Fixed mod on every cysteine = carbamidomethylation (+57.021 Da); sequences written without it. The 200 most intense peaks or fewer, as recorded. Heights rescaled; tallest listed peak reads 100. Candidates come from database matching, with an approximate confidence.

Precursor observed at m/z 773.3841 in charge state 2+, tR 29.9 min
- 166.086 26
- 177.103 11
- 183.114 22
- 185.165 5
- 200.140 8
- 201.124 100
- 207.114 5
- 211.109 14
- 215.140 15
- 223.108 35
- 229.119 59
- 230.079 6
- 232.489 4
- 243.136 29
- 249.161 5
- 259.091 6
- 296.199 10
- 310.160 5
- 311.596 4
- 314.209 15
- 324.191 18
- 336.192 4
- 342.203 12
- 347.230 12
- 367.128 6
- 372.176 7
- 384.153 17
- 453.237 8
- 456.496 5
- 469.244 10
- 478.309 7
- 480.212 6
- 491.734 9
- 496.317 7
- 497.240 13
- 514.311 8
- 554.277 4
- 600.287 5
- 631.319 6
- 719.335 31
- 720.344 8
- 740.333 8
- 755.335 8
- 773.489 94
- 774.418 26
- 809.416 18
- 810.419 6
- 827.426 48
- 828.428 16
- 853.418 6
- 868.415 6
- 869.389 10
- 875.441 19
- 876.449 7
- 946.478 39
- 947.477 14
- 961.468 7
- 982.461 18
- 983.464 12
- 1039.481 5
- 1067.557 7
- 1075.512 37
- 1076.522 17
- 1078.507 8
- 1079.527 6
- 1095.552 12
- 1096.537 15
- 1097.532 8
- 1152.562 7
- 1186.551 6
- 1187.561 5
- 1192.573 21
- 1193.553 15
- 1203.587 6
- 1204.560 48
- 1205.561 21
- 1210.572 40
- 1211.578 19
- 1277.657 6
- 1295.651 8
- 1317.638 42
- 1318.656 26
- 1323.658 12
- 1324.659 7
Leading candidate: EVLEEARPGDNIGF
Match probability: 0.99
Modified residues: none; Elemental formula: C67H104N18O24; Monoisotopic mass: 1544.7471 Da; Error: +4.2 ppm; Precursor neutral mass: 1544.754 Da; Order not fixed by the main ion series: E1-V2, P8-D10
Annotation: y1 166.09, a2 201.12, b2-H2O 211.11, internal LE-CO 215.14, y2 223.11, b2 229.12, internal DN 230.08, internal LE 243.14, internal EE 259.09, a3 314.21, b3-H2O 324.19, y3 336.19, b3 342.20, internal LEE 372.18, internal PGDN 384.15, b4-H2O 453.24, internal PGDNI 497.24, b5 600.29, y7 719.34, y7 iso1 720.34, b7-H2O 809.42, b7-H2O iso1 810.42, b7 827.43, b7 iso1 828.43, y8 875.44, y8 iso1 876.45, y9 946.48, y9 iso1 947.48, y10 1075.51, y10 iso1 1076.52, b10-H2O 1078.51, b10 1096.54, b10 iso1 1097.53, y11-H2O 1186.55, y11-H2O iso1 1187.56, b11-H2O 1192.57, b11-NH3 1193.55, y11 1204.56, y11 iso1 1205.56, b11 1210.57, b11 iso1 1211.58, y12 1317.64, b12 1323.66, b12 iso1 1324.66

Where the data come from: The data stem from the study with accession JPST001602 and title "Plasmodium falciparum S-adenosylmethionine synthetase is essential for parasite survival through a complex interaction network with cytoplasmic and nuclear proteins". Experimental condition: organism: Plasmodium falciparum; strain: NF54; extract: streptavidin pull-down of biotinylated proteins; method: nanoLC-MS/MS Orbitrap Exploris 480 DDA positive mode. The protease here was trypsin. Fragmentation: HCD.